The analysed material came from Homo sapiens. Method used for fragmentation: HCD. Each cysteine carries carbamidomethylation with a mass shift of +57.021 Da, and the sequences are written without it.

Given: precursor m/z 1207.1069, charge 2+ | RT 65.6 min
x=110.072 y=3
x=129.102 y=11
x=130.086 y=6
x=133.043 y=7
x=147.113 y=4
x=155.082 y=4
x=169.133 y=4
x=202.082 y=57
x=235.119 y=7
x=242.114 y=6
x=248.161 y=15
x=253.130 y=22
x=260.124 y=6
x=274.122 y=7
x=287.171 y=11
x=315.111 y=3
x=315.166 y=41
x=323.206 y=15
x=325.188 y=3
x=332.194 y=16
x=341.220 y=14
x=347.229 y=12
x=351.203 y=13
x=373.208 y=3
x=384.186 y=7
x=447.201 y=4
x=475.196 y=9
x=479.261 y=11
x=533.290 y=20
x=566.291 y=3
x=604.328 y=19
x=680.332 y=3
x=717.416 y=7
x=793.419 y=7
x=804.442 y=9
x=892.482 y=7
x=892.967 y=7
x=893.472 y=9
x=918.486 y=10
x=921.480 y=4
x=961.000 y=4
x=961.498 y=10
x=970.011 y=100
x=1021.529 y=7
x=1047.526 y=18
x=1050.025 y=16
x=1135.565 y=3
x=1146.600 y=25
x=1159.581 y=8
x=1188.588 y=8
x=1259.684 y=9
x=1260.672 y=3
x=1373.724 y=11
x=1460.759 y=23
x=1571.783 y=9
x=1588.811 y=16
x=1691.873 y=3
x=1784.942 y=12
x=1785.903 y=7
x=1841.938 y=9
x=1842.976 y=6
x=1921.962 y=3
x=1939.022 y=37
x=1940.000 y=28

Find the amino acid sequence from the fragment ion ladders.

With m/z 1207.1069 and charge 2+, the precursor has a neutral mass of 2412.199 Da.

For the y series, read from the C-terminus and start from water plus a proton (19.018):
y1 147.113: +128.095 = K
y2 248.161: +101.048 = T
y3 347.229: +99.068 = V
y ion 533.290: +186.061 = tentatively W, or A + D, or E + G, order unknown
y ion 604.328: +71.038 = A
y ion 717.416: +113.088 = L/I
y ion 804.442: +87.026 = S
y ion 918.486: +114.044 = N
y ion 1047.526: +129.040 = E
y ion 1146.600: +99.074 = V
y ion 1259.684: +113.084 = L/I
y ion 1373.724: +114.040 = N
y ion 1460.759: +87.035 = S
y ion 1588.811: +128.052 = Q
y ion 1784.942: +196.131 = tentatively P + V, order unknown
y ion 1939.022: +154.080 = tentatively G + P, order unknown
Intact peptide (MH+) less the final y ion: 474.18 = a gap, not read here

b ladder, starting at 1.007 for a proton, read from the N-terminus:
b2 202.082: +201.075 = tentatively N + S, order unknown
b3 315.166: +113.084 = L/I
b4 475.196: +160.030 = C(+57.02)

The steps fix <gap 201.075>LC<gap 154.080><gap 196.131>QSNLVENSLA<gap 186.061>VTK, where a mass stands for residues that they leave open. I and L are not distinguished.

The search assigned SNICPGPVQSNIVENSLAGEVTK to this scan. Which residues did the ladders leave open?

201.075 = SN (calculated 201.075)
154.080 = PG (calculated 154.074)
196.131 = PV (calculated 196.121)
186.061 = GE (calculated 186.064)
The whole peptide comes to 2412.195 Da, against 2412.199 measured.

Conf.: 0.99
Fragment ions:
| m/z | ion |
|---|---|
| 970.011 | y19++ |
| 202.082 | b2 |
| 315.166 | b3 |
| 1939.022 | y19 |
| 1146.600 | y11 |
| 1460.759 | y14 |
| 533.290 | y5 |
| 604.328 | y6 |
| 1047.526 | y10 |
| 1588.811 | y15 |
| 1050.025 | y20++ |
| 248.161 | y2 |
| 351.203 | int. PGPV |
| 347.229 | y3 |
| 1784.942 | y17 |
| 479.261 | int. PGPVQ |
| 287.171 | a3 |
| 129.102 | y1-H2O |
| 1373.724 | y13 |
| 961.498 | y19-NH3++ |
| 918.486 | y9 |
| 1259.684 | y12 |
| 1841.938 | y18 |
| 475.196 | b4 |
| 1571.783 | y15-NH3 |
| 893.472 | y17++ 13C |
| 804.442 | y8 |
| 133.043 | Imm-C(cam) |
| 892.967 | y17++ |
| 274.122 | int. IC |
| 717.416 | y7 |
| 130.086 | y1-NH3 |
| 961.000 | y19-H2O++ |
| 155.082 | int. PG |
| 921.480 | y18++ |
| 447.201 | a4 |
| 147.113 | y1 |
| 566.291 | int. PGPVQS |
| 1921.962 | y19-NH3 |
| 325.188 | int. PVQ |
| 315.111 | int. CPG |